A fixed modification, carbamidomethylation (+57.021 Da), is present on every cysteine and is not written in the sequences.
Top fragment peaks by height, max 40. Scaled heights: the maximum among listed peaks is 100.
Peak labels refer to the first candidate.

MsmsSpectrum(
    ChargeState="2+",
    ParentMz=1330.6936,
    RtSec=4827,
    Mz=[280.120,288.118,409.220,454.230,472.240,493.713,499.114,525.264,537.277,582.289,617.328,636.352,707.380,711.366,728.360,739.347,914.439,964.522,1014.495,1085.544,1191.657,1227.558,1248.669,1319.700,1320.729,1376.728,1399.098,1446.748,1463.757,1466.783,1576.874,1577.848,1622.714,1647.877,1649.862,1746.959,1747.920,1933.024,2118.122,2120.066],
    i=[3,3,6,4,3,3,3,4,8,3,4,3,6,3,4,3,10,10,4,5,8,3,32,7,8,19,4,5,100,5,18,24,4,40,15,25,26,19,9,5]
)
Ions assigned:
  409.220 y3
  537.277 y4
  636.352 y5
  707.380 y6
  964.522 y9
  1191.657 y12
  1248.669 y13
  1319.700 y14
  1376.728 y15
  1463.757 y16
  1647.877 y18
  1746.959 y19
  1933.024 y20
  2118.122 y22
  288.118 b3
  472.240 b5
  728.360 b8
  914.439 b9
  1446.748 y16-NH3
  454.230 b5-H2O
  525.264 b6-H2O
  582.289 b7-H2O
ID: TADLAAGQWVAISGAGGGLGSLAVQYAR 0.99
PTMs: none; Calculated mass: 2659.3718 Da; Share of listed intensity explained: 70%; Cleavages seen: 16 of 27; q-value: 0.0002; Neutral mass: 2659.373 Da; Order taken from the database: T1-D3, L4-A5, G7-Q8, A11-I12, G17-L19, G20-L22, Y26-R28

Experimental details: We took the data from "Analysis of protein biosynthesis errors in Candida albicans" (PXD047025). Taxonomy: Candida albicans. Sample conditions: strain: T0; genotype: wild type; material: cells; medium: YPD; time: exponential phase (OD 1.0-1.5). The proteins were cleaved with trypsin. For these measurements the instrument was Q Exactive.